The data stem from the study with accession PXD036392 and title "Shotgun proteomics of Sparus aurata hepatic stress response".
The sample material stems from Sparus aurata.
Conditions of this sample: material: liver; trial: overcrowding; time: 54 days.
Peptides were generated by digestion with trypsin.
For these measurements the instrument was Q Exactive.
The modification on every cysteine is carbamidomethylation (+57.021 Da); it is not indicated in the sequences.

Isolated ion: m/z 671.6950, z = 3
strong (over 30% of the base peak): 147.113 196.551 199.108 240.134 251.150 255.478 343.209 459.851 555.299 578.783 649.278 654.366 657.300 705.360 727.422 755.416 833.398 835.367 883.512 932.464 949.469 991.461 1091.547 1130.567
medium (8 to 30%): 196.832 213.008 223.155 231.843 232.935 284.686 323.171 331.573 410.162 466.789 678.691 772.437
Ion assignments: [(147.113, "y1 +K"), (649.278, "y6"), (833.398, "y8 +AI"), (932.464, "y9 +V"), (1130.567, "y11 +PT"), (555.299, "b5"), (654.366, "b6 +V"), (755.416, "b7 +T"), (883.512, "b8 +K"), (727.422, "a7")]
First choice: RQVGNVTKPTVAISQDGDK [90%]
PTMs: none
Precursor mass error: -0.9 ppm
Bond coverage: 8 of 18
Neutral mass: 2012.063 Da
Peptide ends: one end was not made by the enzyme